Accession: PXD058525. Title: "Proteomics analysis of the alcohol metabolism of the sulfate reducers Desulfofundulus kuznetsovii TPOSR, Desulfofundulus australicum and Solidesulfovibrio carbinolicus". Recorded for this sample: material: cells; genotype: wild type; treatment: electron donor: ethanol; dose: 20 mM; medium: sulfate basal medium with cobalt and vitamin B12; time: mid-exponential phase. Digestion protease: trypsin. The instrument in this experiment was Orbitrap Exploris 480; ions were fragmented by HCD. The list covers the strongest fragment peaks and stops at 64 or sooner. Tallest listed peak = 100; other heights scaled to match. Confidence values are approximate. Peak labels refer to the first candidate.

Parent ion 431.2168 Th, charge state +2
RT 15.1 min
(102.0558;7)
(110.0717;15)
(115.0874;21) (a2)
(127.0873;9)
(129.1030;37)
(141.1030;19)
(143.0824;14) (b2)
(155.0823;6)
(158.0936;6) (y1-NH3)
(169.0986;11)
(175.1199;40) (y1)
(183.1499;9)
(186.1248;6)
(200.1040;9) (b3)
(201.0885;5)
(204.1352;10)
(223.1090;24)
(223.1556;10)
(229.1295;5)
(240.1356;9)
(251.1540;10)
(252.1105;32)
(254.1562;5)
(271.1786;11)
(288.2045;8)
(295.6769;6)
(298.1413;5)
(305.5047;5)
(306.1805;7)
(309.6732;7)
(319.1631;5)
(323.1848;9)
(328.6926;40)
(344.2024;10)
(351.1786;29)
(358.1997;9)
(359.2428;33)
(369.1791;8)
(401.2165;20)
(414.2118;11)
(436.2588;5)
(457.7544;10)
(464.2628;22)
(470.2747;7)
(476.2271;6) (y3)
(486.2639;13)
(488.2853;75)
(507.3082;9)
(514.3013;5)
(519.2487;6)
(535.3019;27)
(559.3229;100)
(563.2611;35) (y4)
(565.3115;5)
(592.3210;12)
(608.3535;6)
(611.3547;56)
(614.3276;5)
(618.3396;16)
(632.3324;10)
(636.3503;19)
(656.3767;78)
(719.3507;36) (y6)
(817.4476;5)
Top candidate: AAGVSWDR, secure, 98%
Modifications: none
Calculated monoisotopic mass: 860.4141 Da
Share of listed intensity explained: 15%
Backbone bonds with an ion: 5 of 7
Protein: Multifunctional fusion protein (nuoD, A0A4P6I389)
Measured neutral mass: 860.419 Da
Another precursor seems to contribute: GGHVLATPAEAIR, 3+, precursor 431.24. Ions: b3 (252.1105), y2 (288.2045), b4 (351.1786), y3 (359.2428), b5 (464.2628), y4 (488.2853), b6 (535.3019), y5 (559.3229), b7 (636.3503), y6 (656.3767)